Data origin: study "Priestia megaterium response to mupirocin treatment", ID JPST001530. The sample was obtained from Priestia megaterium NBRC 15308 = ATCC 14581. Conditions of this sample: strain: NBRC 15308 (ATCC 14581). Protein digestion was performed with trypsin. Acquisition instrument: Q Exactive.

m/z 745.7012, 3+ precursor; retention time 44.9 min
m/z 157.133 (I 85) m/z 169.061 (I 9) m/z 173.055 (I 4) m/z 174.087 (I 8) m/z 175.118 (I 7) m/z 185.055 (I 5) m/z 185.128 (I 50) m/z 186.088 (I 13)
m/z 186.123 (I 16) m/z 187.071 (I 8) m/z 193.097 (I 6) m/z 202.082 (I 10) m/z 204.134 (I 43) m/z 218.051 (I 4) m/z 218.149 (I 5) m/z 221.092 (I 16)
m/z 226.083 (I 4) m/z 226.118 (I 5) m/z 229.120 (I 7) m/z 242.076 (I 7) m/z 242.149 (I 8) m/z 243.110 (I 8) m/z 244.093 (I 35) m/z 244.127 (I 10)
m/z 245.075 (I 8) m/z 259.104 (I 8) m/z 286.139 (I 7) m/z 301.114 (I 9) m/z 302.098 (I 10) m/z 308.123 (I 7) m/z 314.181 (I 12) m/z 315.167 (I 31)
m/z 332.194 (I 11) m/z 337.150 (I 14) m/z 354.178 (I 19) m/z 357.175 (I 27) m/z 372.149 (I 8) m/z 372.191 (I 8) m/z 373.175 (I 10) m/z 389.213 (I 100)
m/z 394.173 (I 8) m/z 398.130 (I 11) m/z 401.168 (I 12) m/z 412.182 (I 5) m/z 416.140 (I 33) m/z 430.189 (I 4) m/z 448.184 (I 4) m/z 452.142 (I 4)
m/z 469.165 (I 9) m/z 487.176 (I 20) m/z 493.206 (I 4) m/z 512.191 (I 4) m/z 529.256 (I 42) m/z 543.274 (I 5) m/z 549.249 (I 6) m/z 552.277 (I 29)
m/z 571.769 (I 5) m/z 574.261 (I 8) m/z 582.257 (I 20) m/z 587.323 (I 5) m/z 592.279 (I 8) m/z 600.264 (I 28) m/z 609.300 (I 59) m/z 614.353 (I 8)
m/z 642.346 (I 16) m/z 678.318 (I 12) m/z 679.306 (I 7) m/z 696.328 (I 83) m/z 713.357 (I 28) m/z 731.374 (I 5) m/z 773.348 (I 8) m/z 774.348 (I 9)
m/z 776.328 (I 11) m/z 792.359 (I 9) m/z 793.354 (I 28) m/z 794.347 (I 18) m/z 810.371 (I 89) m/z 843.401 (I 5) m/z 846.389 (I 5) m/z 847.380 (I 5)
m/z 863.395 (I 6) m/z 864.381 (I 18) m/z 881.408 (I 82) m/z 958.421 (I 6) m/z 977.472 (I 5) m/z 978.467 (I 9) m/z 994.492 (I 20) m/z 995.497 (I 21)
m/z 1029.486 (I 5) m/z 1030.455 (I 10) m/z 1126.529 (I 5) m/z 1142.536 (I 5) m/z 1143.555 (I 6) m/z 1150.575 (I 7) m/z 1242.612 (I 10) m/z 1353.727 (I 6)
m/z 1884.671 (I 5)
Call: IAGDQDIKDEGVLANSGYGQGK, 0.99
PTMs: none
Formula: C94H151N27O36
Monoisotopic mass: 2234.0815 Da
Error: +0.1 ppm
Bond coverage: 15 of 21
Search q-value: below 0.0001
Protein's organism: Priestia megaterium
Observed mass: 2234.082 Da
Explained peaks: 157.133 (a2) | 169.061 (int EG-H2O) | 173.055 (int GD) | 174.087 (int NS-CO) | 185.128 (b2) | 186.088 (int AN) | 186.123 (y2-H2O) | 187.071 (int EG) | 193.097 (int GY-CO) | 202.082 (int NS) | 204.134 (y2) | 221.092 (int GY) | 229.120 (int DI) | 242.149 (b3) | 243.110 (int GQG) | 244.093 (int DQ) | 244.127 (int KD) | 245.075 (int DE) | 259.104 (int NSG) | 286.139 (int EGV) | 301.114 (int GDQ) | 302.098 (int DEG) | 308.123 (int SGY) | 314.181 (y3-H2O) | 315.167 (y3-NH3) | 332.194 (y3) | 357.175 (b4) | 372.149 (int AGDQ) | 372.191 (y4-NH3) | 389.213 (y4) | 401.168 (int DEGV) | 416.140 (int GDQD) | 430.189 (int KDEG) | 552.277 (y5) | 571.769 (b11^2+) | 582.257 (b6-H2O) | 592.279 (y6-NH3) | 600.264 (b6) | 609.300 (y6) | 678.318 (y7-H2O) | 679.306 (y7-NH3) | 696.328 (y7) | 792.359 (y8-H2O) | 793.354 (y8-NH3) | 810.371 (y8) | 863.395 (y9-H2O) | 864.381 (y9-NH3) | 881.408 (y9) | 977.472 (y10-NH3) | 994.492 (y10) | 995.497 (y10 isotope) | 1142.536 (b11) | 1150.575 (y12)